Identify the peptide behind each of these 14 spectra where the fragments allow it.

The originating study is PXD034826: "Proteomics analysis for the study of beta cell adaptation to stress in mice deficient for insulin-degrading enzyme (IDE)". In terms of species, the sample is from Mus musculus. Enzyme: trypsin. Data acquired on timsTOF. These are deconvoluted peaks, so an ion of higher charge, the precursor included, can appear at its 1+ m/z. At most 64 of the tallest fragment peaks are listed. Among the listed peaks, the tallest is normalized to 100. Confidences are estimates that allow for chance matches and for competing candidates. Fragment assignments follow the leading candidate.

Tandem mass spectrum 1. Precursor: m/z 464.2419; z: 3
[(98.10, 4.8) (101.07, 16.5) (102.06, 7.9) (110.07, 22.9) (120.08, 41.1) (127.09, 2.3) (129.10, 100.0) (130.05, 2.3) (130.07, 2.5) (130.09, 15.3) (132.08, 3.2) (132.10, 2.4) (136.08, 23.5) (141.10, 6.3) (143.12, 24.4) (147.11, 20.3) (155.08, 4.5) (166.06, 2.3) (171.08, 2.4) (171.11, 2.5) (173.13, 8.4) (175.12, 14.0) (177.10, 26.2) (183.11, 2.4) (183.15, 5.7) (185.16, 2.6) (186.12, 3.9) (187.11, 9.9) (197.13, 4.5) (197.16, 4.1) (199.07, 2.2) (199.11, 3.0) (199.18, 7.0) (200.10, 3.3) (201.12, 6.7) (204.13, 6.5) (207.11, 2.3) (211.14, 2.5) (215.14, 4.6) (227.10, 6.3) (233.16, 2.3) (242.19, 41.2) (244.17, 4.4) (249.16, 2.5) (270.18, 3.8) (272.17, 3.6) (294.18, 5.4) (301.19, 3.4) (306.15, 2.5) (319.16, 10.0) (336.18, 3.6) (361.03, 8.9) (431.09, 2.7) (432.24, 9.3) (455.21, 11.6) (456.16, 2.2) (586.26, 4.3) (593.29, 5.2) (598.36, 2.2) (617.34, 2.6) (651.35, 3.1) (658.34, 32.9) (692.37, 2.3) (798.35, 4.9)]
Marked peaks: 101.07 (immonium Q), 110.07 (immonium H), 120.08 (immonium F), 129.10 (y_1-H2O), 130.09 (y_1-NH3), 136.08 (immonium Y), 143.12 (a_1), 147.11 (y_1), 171.11 (b_1), 183.11 (y_3 2+), 294.18 (y_2), 586.26 (b_4), 692.37 (y_6)
Leading candidate: [Carbamidomethyl]-LYHDIAQQAFK (65%) or something unlisted (35%)

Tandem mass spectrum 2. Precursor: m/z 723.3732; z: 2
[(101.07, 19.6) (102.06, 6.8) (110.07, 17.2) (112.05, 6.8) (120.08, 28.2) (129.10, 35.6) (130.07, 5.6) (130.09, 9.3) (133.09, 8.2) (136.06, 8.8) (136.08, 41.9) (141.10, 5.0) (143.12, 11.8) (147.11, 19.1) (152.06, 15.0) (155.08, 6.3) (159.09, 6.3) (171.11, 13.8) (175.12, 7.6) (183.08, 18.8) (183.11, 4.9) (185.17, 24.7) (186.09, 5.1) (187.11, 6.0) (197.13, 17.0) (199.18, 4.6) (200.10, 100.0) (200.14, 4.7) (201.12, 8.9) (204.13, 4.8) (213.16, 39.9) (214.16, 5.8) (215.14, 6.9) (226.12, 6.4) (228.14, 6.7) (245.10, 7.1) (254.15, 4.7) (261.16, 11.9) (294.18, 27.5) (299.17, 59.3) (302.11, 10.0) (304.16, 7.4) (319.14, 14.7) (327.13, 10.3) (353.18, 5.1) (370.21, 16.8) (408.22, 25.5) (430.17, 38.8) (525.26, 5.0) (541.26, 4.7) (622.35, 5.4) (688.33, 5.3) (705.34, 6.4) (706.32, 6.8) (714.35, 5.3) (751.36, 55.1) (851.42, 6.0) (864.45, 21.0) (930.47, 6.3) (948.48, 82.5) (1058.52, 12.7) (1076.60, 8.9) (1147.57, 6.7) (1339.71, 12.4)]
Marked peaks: none
Leading candidate: unassigned

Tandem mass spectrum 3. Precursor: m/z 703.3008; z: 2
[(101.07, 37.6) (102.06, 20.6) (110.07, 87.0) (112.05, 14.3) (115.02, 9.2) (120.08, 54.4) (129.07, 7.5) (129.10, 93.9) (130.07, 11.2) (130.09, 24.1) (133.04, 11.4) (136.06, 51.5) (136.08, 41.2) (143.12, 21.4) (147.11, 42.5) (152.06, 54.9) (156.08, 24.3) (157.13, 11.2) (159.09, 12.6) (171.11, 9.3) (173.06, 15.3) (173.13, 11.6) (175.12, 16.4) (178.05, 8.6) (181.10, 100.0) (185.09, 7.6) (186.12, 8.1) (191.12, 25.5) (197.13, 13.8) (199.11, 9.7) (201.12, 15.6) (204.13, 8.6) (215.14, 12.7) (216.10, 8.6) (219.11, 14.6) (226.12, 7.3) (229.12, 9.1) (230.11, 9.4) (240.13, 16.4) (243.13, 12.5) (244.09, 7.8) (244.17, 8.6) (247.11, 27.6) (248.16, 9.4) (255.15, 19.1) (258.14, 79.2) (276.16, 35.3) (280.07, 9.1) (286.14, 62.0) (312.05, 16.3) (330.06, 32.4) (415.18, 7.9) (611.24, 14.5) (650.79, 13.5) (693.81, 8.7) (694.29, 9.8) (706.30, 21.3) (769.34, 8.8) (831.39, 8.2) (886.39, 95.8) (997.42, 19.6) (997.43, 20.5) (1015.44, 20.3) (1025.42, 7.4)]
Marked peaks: 102.06 (immonium E), 129.10 (y_1-H2O), 130.09 (y_1-NH3), 147.11 (y_1), 159.09 (immonium W), 173.06 (b_2), 258.14 (a_3), 276.16 (y_2), 286.14 (b_3), 415.18 (b_4), 694.29 (precursor-H2O 2+), 706.30 (y_5)
Leading candidate: DGIEPM[Carbamidomethyl]WEDEK (70%) or something unlisted (30%)

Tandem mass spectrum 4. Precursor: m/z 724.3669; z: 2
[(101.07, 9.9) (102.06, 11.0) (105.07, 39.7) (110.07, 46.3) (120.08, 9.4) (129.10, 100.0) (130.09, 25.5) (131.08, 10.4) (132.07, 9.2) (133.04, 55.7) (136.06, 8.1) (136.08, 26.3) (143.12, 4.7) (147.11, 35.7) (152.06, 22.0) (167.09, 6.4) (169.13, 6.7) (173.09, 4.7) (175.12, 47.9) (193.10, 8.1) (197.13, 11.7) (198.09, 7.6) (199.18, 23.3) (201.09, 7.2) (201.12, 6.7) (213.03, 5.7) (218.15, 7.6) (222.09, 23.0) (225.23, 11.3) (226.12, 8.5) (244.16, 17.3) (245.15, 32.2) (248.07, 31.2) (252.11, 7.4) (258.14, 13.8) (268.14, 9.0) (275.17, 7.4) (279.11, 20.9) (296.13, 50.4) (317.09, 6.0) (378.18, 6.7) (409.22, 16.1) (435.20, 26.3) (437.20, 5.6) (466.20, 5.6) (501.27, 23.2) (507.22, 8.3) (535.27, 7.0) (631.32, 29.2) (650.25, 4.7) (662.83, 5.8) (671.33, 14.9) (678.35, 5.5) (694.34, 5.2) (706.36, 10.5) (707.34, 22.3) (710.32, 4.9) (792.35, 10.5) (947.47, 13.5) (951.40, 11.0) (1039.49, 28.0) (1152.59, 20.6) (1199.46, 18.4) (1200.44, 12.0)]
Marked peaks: 101.07 (immonium Q), 102.06 (immonium E), 110.07 (immonium H), 129.10 (y_1-H2O), 130.09 (y_1-NH3), 147.11 (y_1), 258.14 (y_2-NH3), 268.14 (a_2), 275.17 (y_2), 296.13 (b_2), 409.22 (b_3), 501.27 (y_4), 947.47 (b_8), 1152.59 (y_10)
Leading candidate: TH[Carbamidomethyl]LSLSHNPEQK (30%) or [Carbamidomethyl]-THLSLSHNPEQK (10%) or something unlisted (60%)

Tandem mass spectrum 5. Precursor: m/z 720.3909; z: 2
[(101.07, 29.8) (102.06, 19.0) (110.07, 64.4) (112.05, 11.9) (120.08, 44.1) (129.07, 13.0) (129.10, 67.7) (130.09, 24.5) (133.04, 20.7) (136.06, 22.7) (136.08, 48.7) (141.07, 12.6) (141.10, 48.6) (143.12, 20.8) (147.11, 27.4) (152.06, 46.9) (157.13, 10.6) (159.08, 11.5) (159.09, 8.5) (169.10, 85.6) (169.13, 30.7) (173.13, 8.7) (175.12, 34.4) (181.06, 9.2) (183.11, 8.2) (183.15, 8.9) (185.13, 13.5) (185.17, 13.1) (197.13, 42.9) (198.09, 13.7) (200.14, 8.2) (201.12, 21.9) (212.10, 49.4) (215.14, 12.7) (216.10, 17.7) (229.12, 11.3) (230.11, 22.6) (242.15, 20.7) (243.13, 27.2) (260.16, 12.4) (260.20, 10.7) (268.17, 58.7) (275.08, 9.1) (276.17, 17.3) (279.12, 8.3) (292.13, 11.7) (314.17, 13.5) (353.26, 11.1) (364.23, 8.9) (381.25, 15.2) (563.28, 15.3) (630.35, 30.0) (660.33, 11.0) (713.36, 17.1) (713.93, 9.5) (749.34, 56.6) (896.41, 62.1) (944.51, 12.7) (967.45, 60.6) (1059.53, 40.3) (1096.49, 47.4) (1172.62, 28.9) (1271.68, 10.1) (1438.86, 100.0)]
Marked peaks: 101.07 (immonium Q), 141.10 (a_2), 169.10 (b_2), 242.15 (y_2-H2O), 243.13 (y_2-NH3), 260.16 (y_2), 268.17 (b_3), 353.26 (a_4), 381.25 (b_4), 630.35 (y_6), 944.51 (y_9), 1059.53 (y_10), 1172.62 (y_11), 1271.68 (y_12)
Leading candidate: APVIDADKPVSSQL (90%)

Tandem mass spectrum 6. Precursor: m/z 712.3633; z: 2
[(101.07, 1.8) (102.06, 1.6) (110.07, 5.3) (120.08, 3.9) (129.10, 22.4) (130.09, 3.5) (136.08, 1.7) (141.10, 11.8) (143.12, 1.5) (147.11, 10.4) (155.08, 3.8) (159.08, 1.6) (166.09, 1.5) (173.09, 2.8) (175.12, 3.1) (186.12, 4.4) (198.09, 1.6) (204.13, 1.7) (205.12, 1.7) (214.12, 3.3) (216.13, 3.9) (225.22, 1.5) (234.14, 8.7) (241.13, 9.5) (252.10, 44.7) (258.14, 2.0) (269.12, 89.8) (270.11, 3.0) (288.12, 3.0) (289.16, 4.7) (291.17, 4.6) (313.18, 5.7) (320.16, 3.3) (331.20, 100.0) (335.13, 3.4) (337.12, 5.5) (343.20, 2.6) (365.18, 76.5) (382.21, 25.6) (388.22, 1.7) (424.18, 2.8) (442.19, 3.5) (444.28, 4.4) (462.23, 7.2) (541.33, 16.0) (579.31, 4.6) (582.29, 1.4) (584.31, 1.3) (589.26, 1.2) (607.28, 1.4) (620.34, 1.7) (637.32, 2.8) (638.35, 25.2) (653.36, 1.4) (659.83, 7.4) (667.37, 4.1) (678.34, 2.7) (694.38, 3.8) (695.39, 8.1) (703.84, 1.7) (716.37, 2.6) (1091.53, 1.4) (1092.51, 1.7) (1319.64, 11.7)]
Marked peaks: 101.07 (immonium Q), 102.06 (immonium E), 120.08 (immonium F), 129.10 (y_1-H2O), 130.09 (y_1-NH3), 147.11 (y_1), 186.12 (b_1), 216.13 (y_2-H2O), 234.14 (y_2), 703.84 (precursor-NH3 2+), 1091.53 (b_10)
Leading candidate: [Carbamidomethyl]-KFQSEQAAGSVSK (15%) or K[Carbamidomethyl]FQSEQAAGSVSK (10%) or something unlisted (75%)

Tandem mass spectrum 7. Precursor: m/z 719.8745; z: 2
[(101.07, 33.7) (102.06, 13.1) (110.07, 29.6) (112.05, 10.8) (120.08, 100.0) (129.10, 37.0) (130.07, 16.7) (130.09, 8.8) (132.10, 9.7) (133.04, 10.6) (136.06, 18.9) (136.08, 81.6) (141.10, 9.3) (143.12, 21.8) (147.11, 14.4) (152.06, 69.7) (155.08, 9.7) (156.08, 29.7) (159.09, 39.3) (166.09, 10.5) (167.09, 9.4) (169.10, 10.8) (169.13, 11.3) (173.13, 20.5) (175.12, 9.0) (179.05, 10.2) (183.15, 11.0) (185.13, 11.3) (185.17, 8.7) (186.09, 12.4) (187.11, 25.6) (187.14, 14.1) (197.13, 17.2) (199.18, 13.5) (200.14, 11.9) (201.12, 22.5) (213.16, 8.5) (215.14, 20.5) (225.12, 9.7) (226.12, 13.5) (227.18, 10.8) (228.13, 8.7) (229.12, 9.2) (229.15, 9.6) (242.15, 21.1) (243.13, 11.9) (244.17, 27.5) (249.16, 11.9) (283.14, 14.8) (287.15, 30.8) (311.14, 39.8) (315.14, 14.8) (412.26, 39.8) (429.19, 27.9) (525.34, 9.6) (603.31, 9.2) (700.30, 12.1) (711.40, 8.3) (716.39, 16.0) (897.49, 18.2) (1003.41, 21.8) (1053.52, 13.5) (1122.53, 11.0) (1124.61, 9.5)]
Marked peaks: 101.07 (a_1), 129.10 (y_1-H2O), 130.09 (y_1-NH3), 147.11 (y_1), 159.09 (immonium W), 244.17 (y_2), 287.15 (a_2), 315.14 (b_2), 412.26 (y_4), 429.19 (b_3), 525.34 (y_5), 711.40 (y_7), 897.49 (y_8), 1124.61 (y_10)
Leading candidate: [Carbamidomethyl]-AWNIWADIPAPK (70%) or something unlisted (30%)

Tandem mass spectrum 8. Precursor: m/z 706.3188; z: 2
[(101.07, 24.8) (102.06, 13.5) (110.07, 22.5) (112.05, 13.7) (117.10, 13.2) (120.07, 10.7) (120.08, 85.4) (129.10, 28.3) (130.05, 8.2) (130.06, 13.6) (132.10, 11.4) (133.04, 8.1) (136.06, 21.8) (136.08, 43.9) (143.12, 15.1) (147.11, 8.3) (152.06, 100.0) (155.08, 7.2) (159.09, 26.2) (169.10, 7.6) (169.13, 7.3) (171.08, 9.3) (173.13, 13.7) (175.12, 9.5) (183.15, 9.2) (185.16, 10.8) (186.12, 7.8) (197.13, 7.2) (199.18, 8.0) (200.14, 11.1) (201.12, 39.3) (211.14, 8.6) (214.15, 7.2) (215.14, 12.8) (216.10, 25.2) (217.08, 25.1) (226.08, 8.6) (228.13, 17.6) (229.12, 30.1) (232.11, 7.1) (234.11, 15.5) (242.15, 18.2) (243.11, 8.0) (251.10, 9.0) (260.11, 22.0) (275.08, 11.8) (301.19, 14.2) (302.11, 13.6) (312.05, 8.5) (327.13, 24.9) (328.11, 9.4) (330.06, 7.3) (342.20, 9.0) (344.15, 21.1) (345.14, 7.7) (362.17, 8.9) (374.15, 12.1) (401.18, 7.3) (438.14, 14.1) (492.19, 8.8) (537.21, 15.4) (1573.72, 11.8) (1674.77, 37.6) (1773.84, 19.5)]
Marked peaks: 101.07 (immonium Q), 102.06 (y_1-H2O), 120.07 (y_1), 133.04 (immonium C(cam)), 136.08 (immonium Y), 159.09 (immonium W), 216.10 (y_2-H2O), 217.08 (y_2-NH3), 232.11 (a_2), 234.11 (y_2), 260.11 (b_2), 344.15 (y_3-H2O), 345.14 (y_3-NH3), 362.17 (y_3), 374.15 (b_3), 401.18 (VDW internal), 438.14 (C[Carbamidomethyl]NY internal), 537.21 (b_4)
Leading candidate: VC[Carbamidomethyl]NYVDWIQNT (99%)

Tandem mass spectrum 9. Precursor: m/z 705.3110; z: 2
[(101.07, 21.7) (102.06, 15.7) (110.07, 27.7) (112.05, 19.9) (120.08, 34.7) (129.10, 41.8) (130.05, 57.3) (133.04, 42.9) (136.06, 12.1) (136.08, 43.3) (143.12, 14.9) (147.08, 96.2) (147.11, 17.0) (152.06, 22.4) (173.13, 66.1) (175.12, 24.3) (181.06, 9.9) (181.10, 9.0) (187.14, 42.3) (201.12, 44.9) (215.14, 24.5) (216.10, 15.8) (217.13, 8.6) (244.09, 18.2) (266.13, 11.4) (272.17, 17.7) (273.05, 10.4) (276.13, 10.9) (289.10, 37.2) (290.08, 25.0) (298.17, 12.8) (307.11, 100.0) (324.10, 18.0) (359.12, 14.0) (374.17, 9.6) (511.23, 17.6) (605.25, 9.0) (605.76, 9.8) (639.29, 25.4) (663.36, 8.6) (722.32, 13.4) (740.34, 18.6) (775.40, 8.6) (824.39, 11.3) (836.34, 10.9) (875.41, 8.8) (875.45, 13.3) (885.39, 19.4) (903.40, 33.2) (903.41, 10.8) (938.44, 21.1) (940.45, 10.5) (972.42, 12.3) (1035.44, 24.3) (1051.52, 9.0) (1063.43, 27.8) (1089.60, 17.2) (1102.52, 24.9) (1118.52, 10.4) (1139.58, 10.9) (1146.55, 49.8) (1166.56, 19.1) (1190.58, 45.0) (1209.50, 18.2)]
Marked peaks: 101.07 (immonium Q), 102.06 (immonium E), 110.07 (immonium H), 120.08 (immonium F), 130.05 (y_1-NH3), 133.04 (immonium C(cam)), 136.08 (immonium Y), 147.08 (y_1), 173.13 (a_2), 201.12 (b_2), 289.10 (y_2-H2O), 290.08 (y_2-NH3), 298.17 (b_3), 307.11 (y_2), 374.17 (PFE internal), 511.23 (PFEH internal), 605.25 (y_9 2+), 639.29 (PFEHQ internal), 740.34 (PFEHQT internal), 836.34 (y_6), 940.45 (b_8), 1209.50 (y_9)
Leading candidate: ISPFEHQTYC[Carbamidomethyl]Q (99%)

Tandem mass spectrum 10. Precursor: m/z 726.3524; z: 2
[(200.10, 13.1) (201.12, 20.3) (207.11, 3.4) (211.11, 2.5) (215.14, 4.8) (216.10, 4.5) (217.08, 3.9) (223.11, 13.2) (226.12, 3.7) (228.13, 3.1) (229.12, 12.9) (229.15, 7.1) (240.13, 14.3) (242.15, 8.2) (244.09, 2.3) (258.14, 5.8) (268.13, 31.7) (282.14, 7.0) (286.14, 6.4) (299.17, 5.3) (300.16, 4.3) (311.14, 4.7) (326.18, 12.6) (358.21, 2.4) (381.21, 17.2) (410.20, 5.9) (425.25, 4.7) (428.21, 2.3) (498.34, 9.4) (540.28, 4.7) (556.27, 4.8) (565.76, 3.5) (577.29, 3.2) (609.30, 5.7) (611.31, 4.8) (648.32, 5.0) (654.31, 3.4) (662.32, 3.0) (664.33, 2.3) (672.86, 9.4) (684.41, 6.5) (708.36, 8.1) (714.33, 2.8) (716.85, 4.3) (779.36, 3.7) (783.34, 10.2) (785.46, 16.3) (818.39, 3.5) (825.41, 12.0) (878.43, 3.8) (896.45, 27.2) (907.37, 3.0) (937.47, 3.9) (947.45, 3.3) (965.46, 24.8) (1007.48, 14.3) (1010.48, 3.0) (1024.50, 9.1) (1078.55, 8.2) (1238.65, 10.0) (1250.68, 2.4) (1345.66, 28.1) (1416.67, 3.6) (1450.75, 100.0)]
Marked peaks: 201.12 (a_2), 211.11 (b_2-H2O), 229.12 (b_2), 282.14 (b_3-H2O), 286.14 (AVD internal), 299.17 (VAQ internal), 300.16 (b_3), 326.18 (y_3), 410.20 (b_4-H2O), 425.25 (y_4), 428.21 (b_4), 540.28 (y_5), 556.27 (b_5), 609.30 (b_6-H2O), 611.31 (y_6), 825.41 (y_8), 878.43 (y_9-H2O), 896.45 (y_9), 1007.48 (y_10-NH3), 1024.50 (y_10)
Leading candidate: EVAQQAVDADVHAV (90%)

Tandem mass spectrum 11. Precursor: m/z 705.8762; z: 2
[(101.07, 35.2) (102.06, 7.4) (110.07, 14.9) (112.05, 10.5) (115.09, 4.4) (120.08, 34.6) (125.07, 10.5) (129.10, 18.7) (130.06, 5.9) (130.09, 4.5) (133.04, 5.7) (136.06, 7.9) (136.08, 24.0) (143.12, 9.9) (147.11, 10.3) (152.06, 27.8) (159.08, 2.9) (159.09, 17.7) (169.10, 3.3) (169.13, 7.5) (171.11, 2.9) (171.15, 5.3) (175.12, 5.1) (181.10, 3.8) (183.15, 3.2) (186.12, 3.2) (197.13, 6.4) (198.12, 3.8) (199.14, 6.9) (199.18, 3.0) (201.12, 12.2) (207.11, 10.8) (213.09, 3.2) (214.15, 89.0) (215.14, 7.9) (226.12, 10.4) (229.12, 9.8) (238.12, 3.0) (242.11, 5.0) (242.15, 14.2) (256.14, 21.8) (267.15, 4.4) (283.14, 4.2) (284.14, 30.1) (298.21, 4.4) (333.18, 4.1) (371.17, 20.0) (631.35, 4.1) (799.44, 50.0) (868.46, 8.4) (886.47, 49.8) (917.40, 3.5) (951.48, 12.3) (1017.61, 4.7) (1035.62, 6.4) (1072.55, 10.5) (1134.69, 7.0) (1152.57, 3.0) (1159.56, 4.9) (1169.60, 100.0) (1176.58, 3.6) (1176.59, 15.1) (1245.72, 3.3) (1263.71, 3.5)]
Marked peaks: 101.07 (a_1), 159.09 (immonium W), 169.10 (PA internal), 175.12 (y_1), 214.15 (a_2), 242.15 (b_2), 256.14 (PW-CO internal), 284.14 (PW internal), 371.17 (PWS internal), 631.35 (y_5), 799.44 (y_7), 868.46 (y_8-H2O), 886.47 (y_8), 1072.55 (y_9), 1152.57 (y_10-NH3), 1169.60 (y_10)
Leading candidate: [Carbamidomethyl]-ALPWSPAQINTR (70%) or something unlisted (30%)

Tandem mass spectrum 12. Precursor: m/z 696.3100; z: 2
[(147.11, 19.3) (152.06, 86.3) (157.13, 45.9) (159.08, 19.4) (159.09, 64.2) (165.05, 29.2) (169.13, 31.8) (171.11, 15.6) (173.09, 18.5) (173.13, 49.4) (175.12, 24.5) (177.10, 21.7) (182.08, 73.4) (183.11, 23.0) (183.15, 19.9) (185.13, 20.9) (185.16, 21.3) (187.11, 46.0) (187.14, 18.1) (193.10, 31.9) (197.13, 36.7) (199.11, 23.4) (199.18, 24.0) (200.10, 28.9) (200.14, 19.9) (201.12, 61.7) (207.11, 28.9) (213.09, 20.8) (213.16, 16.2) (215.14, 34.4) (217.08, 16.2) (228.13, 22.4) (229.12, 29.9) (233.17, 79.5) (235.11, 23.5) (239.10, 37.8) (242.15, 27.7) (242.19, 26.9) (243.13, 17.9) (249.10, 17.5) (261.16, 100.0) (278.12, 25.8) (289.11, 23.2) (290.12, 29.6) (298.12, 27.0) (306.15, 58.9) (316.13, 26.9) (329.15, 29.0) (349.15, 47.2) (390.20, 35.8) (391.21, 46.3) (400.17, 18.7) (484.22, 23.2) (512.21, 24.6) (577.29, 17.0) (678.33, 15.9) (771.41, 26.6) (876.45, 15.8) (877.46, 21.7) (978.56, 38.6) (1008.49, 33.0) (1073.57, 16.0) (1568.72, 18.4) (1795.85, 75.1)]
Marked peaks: 182.08 (y_1), 207.11 (a_2), 235.11 (b_2), 239.10 (y_2), 349.15 (b_3), 484.22 (a_4), 512.21 (b_4)
Leading candidate: AYNYVAQEVDGY (75%) or something unlisted (25%)

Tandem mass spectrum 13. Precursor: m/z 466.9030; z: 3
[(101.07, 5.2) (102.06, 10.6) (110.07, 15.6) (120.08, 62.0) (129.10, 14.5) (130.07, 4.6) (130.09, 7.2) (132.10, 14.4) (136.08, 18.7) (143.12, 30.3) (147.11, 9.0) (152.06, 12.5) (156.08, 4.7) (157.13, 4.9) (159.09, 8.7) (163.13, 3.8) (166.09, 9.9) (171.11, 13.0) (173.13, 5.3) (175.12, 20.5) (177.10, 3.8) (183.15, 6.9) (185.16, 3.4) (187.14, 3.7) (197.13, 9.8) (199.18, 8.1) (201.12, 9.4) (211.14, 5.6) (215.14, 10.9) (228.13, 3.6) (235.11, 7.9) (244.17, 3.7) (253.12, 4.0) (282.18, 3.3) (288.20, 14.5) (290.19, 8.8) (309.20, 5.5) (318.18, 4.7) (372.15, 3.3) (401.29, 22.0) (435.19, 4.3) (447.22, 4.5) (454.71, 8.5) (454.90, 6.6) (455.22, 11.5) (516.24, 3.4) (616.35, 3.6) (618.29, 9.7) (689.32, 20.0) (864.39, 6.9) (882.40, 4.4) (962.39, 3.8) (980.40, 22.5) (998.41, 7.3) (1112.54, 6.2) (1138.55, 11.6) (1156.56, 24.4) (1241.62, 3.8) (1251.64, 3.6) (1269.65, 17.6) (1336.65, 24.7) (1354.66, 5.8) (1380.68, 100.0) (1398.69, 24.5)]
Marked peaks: 102.06 (a_1), 120.08 (immonium F), 175.12 (y_1), 215.14 (a_2), 288.20 (y_2), 401.29 (y_3), 882.40 (y_7-NH3), 980.40 (b_9-H2O), 998.41 (b_9), 1138.55 (y_10-H2O), 1156.56 (y_10), 1251.64 (y_11-H2O), 1269.65 (y_11), 1398.69 (precursor)
Leading candidate: ELSAVTFPDIIR with a calcium ion in place of two protons (+37.947 Da) (unlocalised) (30%) or something unlisted (70%)

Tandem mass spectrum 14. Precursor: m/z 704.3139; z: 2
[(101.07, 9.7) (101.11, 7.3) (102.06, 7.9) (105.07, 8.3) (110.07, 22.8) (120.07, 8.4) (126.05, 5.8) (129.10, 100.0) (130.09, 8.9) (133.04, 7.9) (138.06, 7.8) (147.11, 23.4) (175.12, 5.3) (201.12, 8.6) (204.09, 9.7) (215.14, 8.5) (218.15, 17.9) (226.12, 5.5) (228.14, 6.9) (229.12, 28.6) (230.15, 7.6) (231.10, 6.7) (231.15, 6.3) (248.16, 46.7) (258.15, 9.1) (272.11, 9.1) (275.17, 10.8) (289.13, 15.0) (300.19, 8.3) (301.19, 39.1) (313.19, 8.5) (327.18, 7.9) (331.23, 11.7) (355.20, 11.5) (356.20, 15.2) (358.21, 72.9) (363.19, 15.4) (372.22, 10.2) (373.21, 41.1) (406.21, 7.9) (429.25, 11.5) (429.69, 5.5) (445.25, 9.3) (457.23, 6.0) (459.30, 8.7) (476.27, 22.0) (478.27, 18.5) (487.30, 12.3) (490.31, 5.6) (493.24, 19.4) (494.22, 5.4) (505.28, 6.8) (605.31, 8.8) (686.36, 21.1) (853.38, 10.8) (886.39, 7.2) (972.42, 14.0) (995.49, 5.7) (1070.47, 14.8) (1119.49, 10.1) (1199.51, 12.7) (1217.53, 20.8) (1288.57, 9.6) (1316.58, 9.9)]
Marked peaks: 101.11 (a_1), 102.06 (y_1-H2O), 110.07 (immonium H), 120.07 (y_1), 133.04 (immonium C(cam)), 272.11 (b_2-NH3), 289.13 (b_2), 494.22 (b_8 2+), 886.39 (b_7), 972.42 (y_9), 1070.47 (b_9-H2O), 1119.49 (y_10), 1199.51 (b_10-H2O), 1217.53 (b_10), 1288.57 (b_11)
Leading candidate: KC[Carbamidomethyl]FPESHTTEAT (99%)